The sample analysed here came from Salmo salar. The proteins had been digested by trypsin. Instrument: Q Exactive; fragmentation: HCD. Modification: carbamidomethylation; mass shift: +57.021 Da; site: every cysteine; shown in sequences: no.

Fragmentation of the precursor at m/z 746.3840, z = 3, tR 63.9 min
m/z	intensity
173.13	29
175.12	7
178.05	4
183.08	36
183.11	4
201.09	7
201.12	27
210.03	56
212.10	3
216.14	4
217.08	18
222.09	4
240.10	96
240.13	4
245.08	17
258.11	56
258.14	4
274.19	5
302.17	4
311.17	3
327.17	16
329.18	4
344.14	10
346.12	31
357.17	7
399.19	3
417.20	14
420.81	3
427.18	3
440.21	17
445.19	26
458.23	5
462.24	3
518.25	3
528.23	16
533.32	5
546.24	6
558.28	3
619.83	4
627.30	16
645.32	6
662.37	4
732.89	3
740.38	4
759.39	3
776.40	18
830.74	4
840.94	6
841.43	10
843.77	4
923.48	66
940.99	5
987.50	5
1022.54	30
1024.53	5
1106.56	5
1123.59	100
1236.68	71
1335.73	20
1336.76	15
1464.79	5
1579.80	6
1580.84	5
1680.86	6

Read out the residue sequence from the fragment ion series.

The precursor, m/z 746.3840 with charge state 3+, has neutral mass 2236.130 Da.

y series read C-terminus first; origin at water plus a proton (19.018):
y1 175.12: +156.10 = R
y2 274.19: +99.07 = V
y4 533.32: +259.13 = a gap consistent with K + M
y5 662.37: +129.05 = E
y6 776.40: +114.03 = N
y7 923.48: +147.08 = F
y8 1022.54: +99.06 = V
y9 1123.59: +101.05 = T
y10 1236.68: +113.09 = L/I
y12 1464.79: +228.11 = a gap consistent with D + L/I, or E + V, or M + P
y13 1579.80: +115.01 = D
y14 1680.86: +101.06 = T
Mass difference, last y ion to MH+: 556.28 = a stretch of undetermined residues

b series, read from the N-terminus, starting from a proton (1.007):
b2 201.09: +200.08 = a gap consistent with A + E
b3 258.11: +57.02 = G
b4 357.17: +99.06 = V
b5 458.23: +101.06 = T

From b 458.23, y 1680.86 and the neutral mass: 99.05 = V

That gives <200.08>GVTVTD<228.11>LTVFNE<259.13>VR; these steps do not settle the rest. L is written for L/I.

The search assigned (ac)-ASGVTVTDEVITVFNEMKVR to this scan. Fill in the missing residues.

- (ac)-AS: calculated 200.080, observed 200.08
- EV: calculated 228.111, observed 228.11
- MK: calculated 259.135, observed 259.13
Whole peptide: calculated 2236.141 Da, measured 2236.130.

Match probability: 99%
Ion assignments:
* 173.13 = internal VT-28
* 175.12 = y1
* 183.08 = b2-18
* 183.11 = internal VT-18
* 201.09 = b2
* 201.12 = internal VT
* 217.08 = internal TD
* 240.10 = b3-18
* 245.08 = internal DE
* 258.11 = b3
* 274.19 = y2
* 302.17 = internal TVT
* 329.18 = a4
* 344.14 = internal DEV
* 346.12 = internal TDE
* 357.17 = b4
* 417.20 = internal TVTD
* 440.21 = b5-18
* 445.19 = internal VTDE
* 458.23 = b5
* 462.24 = y7^2
* 533.32 = y4
* 662.37 = y5
* 732.89 = y12^2
* 740.38 = prec-18^3
* 759.39 = y6-17
* 776.40 = y6
* 840.94 = y14^2
* 923.48 = y7
* 940.99 = y16^2
* 1022.54 = y8
* 1106.56 = y9-17
* 1123.59 = y9
* 1236.68 = y10
* 1335.73 = y11
* 1464.79 = y12
* 1579.80 = y13
* 1680.86 = y14